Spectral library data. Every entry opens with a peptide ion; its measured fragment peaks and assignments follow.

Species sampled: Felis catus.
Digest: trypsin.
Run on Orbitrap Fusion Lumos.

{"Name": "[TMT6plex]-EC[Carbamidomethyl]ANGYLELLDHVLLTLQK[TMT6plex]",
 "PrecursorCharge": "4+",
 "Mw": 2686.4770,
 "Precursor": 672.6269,
 "mz": [110.071,120.081,136.076,148.216,148.225,148.243,148.252,148.260,175.119,230.170,242.150,244.157,258.108,304.162,345.197,364.203,376.276,381.176,399.722,400.221,417.243,458.281,485.750,487.308,504.335,505.320,516.316,519.245,578.330,590.283,598.339,617.419,644.367,704.324,718.464,727.398,731.405,745.408,761.345,788.443,792.477,798.437,808.899,816.445,822.900,831.550,858.441,860.446,872.431,887.521,896.413,915.513,915.606,924.407,928.974,971.479,985.520,988.506,1027.036,1028.599,1101.587,1166.534,1392.700,1507.730],
 "i": [14.3,8.2,28.0,9.5,18.2,33.1,18.6,10.5,10.9,13.5,10.2,10.0,7.3,8.5,19.0,7.8,59.4,17.4,12.9,14.8,7.6,12.1,7.7,28.4,65.9,7.6,11.7,8.9,7.9,7.7,12.7,23.8,14.7,9.9,19.4,30.8,52.1,33.0,34.8,8.1,8.5,9.8,19.1,100.0,47.0,13.9,7.5,51.9,46.6,10.2,10.9,81.5,7.6,28.2,37.6,20.5,9.6,60.1,27.2,20.4,30.7,12.8,9.2,22.7],
 "ann": ["imm H","","imm Y","","","","","","","cleaved tag","","y2-NH3^2","","","","","y1","","","","","","","y2-NH3","y2","","","b2","","b3","","y3","","b4","y4","","","","b5","","","","","","b12^2","y5","","","b13^2","","a6","","","b6","b14^2","","b15^2","","b16-H2O^2","","","b8","b10","b11"]}
Estimated confidence: 99%

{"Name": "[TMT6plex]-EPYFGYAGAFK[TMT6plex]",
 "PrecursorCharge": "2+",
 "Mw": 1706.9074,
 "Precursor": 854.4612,
 "mz": [102.055,106.496,110.071,116.071,120.080,120.559,132.497,136.075,137.879,139.065,155.370,176.159,178.713,181.815,188.159,206.640,230.157,230.170,233.128,248.180,261.123,293.196,331.218,344.819,359.212,368.161,375.274,376.275,408.192,456.265,494.272,523.343,565.309,591.333,594.380,600.281,619.327,651.402,654.277,675.360,699.315,722.439,738.402,766.397,823.417,827.369,845.450,885.501,942.523,958.483,986.481,1057.520,1089.591,1114.532,1185.573,1192.579,1252.650,1332.641,1349.703,1470.445,1478.744,1532.778,1550.779,1705.137],
 "i": [2.1,2.1,6.8,2.1,4.6,2.7,2.6,11.8,2.4,3.9,2.8,13.2,2.7,3.0,10.3,3.3,5.0,93.4,21.0,4.6,17.0,4.0,58.2,3.3,100.0,3.4,3.7,37.0,5.7,8.6,4.4,26.8,7.1,13.9,8.6,11.1,20.3,37.1,3.6,5.8,4.6,43.4,11.6,17.3,20.2,9.9,8.8,17.3,41.3,15.4,20.8,11.0,43.7,9.1,16.9,15.0,6.0,6.3,93.2,4.3,6.5,5.3,71.3,3.9],
 "ann": ["imm E","","","","imm F","","","imm Y","","","","","","","","","","cleaved tag","int. PY-CO","","int. PY","","a1","","b1","int. YFG","","y1","int. PYF","b2","","y2","","a3","y3","","b3","y4","","y10^2","int. PYFGYA","y5","a4","b4","b5","","precursor-H2O^2","y6","y7","a6","b6","b7","y8","b8","b9","","y9","b10","y10","","","","",""]}
Estimated confidence: 99%

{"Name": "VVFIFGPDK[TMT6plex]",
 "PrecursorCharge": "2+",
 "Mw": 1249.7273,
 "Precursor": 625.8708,
 "mz": [101.071,110.071,115.086,120.081,133.043,136.076,147.113,171.149,183.149,199.144,205.096,211.144,213.086,214.118,219.149,228.134,230.095,230.170,233.165,246.127,247.144,258.090,258.145,261.160,267.109,273.195,285.135,294.178,294.681,299.208,301.191,313.243,323.192,327.202,346.212,360.227,371.175,376.276,396.726,408.227,417.248,420.770,431.301,438.234,440.287,451.230,459.296,475.344,491.303,507.294,556.292,584.287,588.355,610.296,645.376,792.444,865.955,905.529,918.470,1049.588,1052.593,1065.536,1178.621,1213.981],
 "i": [2.1,10.2,5.0,41.3,3.3,7.4,3.4,25.5,2.4,54.4,2.5,3.1,2.2,2.3,6.0,2.2,9.3,20.7,29.7,11.4,11.6,13.0,4.2,15.5,3.0,2.6,2.7,2.3,16.1,3.3,13.9,2.3,6.0,3.6,47.7,7.9,2.8,52.1,3.8,4.2,2.1,2.1,4.7,2.5,2.7,3.0,2.8,2.3,9.3,2.1,5.4,2.4,45.3,2.7,97.5,100.0,2.5,12.2,3.9,2.5,9.5,2.4,2.5,2.4],
 "ann": ["","","","imm F","","","","a2","","b2","int. FG","","int. PD","","int. VF-CO","","","cleaved tag","int. FI-CO","","int. VF","","","int. FI","","","","","","","","","y4^2","","b3","int. VFI","","y1","y5^2","int. FIF","","","a4","","","","b4","","y2","int. VFIF","","","y3","","y4","y5","","y6","","","y7","","",""]}
Estimated confidence: 99%